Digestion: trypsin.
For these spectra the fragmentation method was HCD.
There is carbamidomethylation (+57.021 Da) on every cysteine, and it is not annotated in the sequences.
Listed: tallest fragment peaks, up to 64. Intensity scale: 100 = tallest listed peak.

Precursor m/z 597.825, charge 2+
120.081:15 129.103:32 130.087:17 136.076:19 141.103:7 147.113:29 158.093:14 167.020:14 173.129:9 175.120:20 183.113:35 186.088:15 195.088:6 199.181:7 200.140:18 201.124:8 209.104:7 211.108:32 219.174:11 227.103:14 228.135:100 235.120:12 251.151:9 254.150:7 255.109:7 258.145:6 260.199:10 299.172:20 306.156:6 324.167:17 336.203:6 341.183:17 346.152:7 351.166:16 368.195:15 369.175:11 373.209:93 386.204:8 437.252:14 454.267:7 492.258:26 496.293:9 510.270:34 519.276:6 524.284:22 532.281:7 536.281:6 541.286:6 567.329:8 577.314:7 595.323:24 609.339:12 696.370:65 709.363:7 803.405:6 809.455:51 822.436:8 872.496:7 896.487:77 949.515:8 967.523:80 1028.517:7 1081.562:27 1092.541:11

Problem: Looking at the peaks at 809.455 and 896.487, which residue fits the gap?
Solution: Spacing 87.032 -> serine (S), residue mass 87.032.

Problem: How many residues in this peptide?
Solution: It has 11 residues.

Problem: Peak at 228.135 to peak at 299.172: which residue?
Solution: Gap of 71.037 observed, consistent with residue mass 71.037 for alanine (A).

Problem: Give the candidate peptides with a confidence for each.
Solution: LNASLSVHPEK [very strong, 99%]

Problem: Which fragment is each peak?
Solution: 129.10 [y1-H2O], 130.09 [y1-NH3], 147.11 [y1], 158.09 [int NA-CO], 173.13 [int SL-CO], 183.11 [int SL-H2O], 186.09 [int NA], 200.14 [a2], 201.12 [int SL], 211.11 [b2-NH3], 227.10 [int PE], 228.14 [b2], 235.12 [int HP], 258.15 [y2-H2O], 299.17 [b3], 306.16 [int SVH-H2O], 324.17 [int SVH], 368.20 [b4-H2O], 369.18 [b4-NH3], 373.21 [y3], 386.20 [b4], 437.25 [int LSVH], 492.26 [y4-H2O], 510.27 [y4], 532.28 [y10-H2O 2+], 541.29 [y10 2+], 609.34 [y5], 696.37 [y6], 809.46 [y7], 896.49 [y8], 949.52 [y9-H2O], 967.52 [y9], 1081.56 [y10]

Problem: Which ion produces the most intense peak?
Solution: The peak at m/z 228.135 is the ion b2, which here means the first 2 residues (LN), charge 1+.